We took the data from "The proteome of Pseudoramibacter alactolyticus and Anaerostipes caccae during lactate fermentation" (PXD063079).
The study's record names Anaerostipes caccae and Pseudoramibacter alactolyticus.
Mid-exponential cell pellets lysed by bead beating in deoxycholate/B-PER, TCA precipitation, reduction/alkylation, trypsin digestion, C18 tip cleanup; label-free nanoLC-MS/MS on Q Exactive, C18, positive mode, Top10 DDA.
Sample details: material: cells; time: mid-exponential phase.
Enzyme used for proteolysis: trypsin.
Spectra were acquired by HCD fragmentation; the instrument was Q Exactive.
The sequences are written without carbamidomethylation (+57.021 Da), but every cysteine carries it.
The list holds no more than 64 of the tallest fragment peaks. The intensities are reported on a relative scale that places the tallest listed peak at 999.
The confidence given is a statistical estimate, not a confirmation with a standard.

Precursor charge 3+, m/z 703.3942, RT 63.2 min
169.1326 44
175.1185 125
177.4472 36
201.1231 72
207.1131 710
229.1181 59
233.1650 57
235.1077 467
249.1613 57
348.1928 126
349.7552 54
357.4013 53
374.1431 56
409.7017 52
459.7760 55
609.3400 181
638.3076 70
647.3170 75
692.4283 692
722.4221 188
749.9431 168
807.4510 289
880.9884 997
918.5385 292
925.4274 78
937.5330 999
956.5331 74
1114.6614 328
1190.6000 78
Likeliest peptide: AYLFDDLRPVPVLSFTVR
Conf.: 99%
Mods: none | Precursor error: +6.7 ppm | Backbone bonds with an ion: 10 of 17 | From protein: phosphoglucomutase (alpha-D-glucose-1,6-bisphosphate-dependent) (HMP0721_1750, E6MIB5) | Protein positions: 115-132 | Neutral mass: 2107.161 Da
Fragment ions: {"175.1185": "y1", "201.1231": "LS internal", "207.1131": "a2", "229.1181": "DL internal", "235.1077": "b2", "348.1928": "b3", "459.7760": "y8^2", "609.3400": "y5", "692.4283": "y12^2", "722.4221": "y6", "749.9431": "y13^2", "807.4510": "y14^2", "880.9884": "y15^2", "918.5385": "y8", "937.5330": "y16^2", "1114.6614": "y10"}